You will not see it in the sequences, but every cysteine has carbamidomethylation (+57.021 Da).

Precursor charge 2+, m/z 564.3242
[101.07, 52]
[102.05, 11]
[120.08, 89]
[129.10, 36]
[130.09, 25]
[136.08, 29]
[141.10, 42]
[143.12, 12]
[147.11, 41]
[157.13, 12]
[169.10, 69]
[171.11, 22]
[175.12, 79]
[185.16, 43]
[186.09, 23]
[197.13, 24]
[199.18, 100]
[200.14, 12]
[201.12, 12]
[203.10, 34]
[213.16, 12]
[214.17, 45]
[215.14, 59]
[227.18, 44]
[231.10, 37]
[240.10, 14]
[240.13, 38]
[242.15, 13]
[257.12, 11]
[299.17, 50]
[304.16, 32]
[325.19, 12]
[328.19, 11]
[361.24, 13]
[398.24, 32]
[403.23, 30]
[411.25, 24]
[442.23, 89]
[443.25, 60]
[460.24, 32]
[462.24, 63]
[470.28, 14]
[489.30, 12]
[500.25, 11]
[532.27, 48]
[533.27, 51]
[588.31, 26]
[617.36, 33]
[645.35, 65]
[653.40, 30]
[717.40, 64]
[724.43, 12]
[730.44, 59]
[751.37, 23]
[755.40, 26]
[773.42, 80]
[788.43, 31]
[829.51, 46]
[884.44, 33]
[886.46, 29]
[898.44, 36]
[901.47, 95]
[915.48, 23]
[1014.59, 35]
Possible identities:
1. LLQQIEVER | very high
Calculated mass: 1126.6346 Da
Cleavages seen: 7 of 8
From protein: Hedgehog protein (FAT4, A0A2B4SLS5)
Position in protein: 2715-2723
Measured neutral mass: 1126.634 Da
Ion assignments:
immonium Q: 101.07
immonium E: 102.05
y1: 175.12
a2: 199.18
b2: 227.18
y2: 304.16
y3: 403.23
y7-H2O++: 442.23
y4: 532.27
y5: 645.35
y6-H2O: 755.40
y6: 773.42
y7-NH3: 884.44
y7: 901.47

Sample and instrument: Proteins were cut into peptides with trypsin. MS instrument: Q Exactive HF.